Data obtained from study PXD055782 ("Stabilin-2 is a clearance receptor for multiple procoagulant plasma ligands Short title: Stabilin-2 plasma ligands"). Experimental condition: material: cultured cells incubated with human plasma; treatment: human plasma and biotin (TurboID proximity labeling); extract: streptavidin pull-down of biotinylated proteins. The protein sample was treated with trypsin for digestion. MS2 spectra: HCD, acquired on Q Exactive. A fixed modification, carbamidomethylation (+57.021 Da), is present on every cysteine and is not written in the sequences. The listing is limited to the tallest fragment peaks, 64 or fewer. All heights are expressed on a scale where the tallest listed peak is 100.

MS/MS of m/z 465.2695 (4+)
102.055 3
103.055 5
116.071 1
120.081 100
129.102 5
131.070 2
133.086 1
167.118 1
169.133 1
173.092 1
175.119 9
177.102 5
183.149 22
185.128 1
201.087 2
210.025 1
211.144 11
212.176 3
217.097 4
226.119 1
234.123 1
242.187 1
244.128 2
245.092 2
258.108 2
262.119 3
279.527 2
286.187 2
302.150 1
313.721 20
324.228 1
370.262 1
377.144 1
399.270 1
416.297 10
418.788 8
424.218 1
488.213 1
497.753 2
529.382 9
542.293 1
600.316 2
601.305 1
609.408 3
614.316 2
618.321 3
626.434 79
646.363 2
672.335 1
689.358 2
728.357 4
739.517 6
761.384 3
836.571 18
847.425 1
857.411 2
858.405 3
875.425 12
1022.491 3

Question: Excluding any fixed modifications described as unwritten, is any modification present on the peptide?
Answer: Modifications to report: none.

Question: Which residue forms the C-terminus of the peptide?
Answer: Arginine, written R.

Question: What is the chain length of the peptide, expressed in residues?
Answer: Length: 16 residues.

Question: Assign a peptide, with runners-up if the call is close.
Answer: FNDKLAEGFPLPLLKR
P(correct): 0.99

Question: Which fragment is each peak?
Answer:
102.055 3 Imm-E
103.055 5 n/a
116.071 1 n/a
120.081 100 Imm-F
129.102 5 n/a
131.070 2 n/a
133.086 1 n/a
167.118 1 n/a
169.133 1 n/a
173.092 1 internal AE-CO
175.119 9 y1
177.102 5 n/a
183.149 22 internal PL-CO
185.128 1 internal LA
201.087 2 internal AE
210.025 1 n/a
211.144 11 internal PL
212.176 3 n/a
217.097 4 n/a
226.119 1 n/a
234.123 1 a2
242.187 1 internal KL
244.128 2 internal DK
245.092 2 b2-NH3
258.108 2 internal AEG
262.119 3 b2
279.527 2 y7+++
286.187 2 y2-NH3
302.150 1 internal GFP
313.721 20 y5++
324.228 1 internal LPL
370.262 1 y6++
377.144 1 b3
399.270 1 y3-NH3
416.297 10 y3
418.788 8 y7++
424.218 1 n/a
488.213 1 b4-NH3
497.753 2 n/a
529.382 9 y4
542.293 1 n/a
600.316 2 b5-H2O
601.305 1 n/a
609.408 3 y5-NH3
614.316 2 n/a
618.321 3 b5
626.434 79 y5
646.363 2 n/a
672.335 1 b6-NH3
689.358 2 b6
728.357 4 n/a
739.517 6 y6
761.384 3 n/a
836.571 18 y7
847.425 1 a8
857.411 2 b8-H2O
858.405 3 b8-NH3
875.425 12 b8
1022.491 3 b9